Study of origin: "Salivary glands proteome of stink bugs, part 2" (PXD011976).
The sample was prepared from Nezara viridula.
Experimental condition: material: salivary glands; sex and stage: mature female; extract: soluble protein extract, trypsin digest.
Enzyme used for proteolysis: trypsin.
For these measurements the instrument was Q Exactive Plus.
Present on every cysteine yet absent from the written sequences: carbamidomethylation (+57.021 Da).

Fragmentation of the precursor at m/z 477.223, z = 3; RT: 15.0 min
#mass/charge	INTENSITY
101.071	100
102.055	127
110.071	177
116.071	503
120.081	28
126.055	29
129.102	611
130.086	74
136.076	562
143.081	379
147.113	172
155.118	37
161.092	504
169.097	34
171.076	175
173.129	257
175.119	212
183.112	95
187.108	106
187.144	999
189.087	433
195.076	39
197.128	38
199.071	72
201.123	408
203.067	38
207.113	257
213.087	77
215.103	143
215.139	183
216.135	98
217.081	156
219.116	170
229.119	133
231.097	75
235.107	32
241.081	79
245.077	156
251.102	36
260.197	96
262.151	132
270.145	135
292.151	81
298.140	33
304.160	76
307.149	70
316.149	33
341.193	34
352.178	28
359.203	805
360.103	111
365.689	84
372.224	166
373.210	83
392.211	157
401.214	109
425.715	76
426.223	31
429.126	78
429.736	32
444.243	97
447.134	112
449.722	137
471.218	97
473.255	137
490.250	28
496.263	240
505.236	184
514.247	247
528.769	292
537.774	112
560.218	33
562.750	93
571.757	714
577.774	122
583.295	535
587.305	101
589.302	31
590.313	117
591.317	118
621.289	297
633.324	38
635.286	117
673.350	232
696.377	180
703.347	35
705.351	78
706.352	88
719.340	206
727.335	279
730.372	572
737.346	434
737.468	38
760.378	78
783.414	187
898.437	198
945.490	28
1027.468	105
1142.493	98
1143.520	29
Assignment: STVDEDSLSHPSR
Probability correct: 0.99
Lower-ranked matches: n/a
PTMs: none
Formula: C57H92N18O25
Matched intensity: 37%
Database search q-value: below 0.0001
Organism: Nezara viridula
Precursor neutral mass: 1428.647 Da
Marked peaks: 102.055 [immonium E] | 110.071 [immonium H] | 161.092 [a2+] | 171.076 [b2-H2O+] | 175.119 [y1+] | 189.087 [b2+] | 262.151 [y2+] | 270.145 [b3-H2O+] | 292.151 [y5++] | 298.140 [int. TVD-H2O] | 316.149 [int. TVD] | 341.193 [y3-H2O+] | 359.203 [y3+] | 360.103 [int. DED] | 392.211 [y7++] | 447.134 [int. DEDS] | 449.722 [y8++] | 471.218 [p-H2O+++] | 496.263 [y4+] | 505.236 [y9-H2O++] | 514.247 [y9++] | 562.750 [y10-H2O++] | 571.757 [y10++] | 583.295 [y5+] | 621.289 [y11++] | 696.377 [y6+] | 783.414 [y7+] | 898.437 [y8+]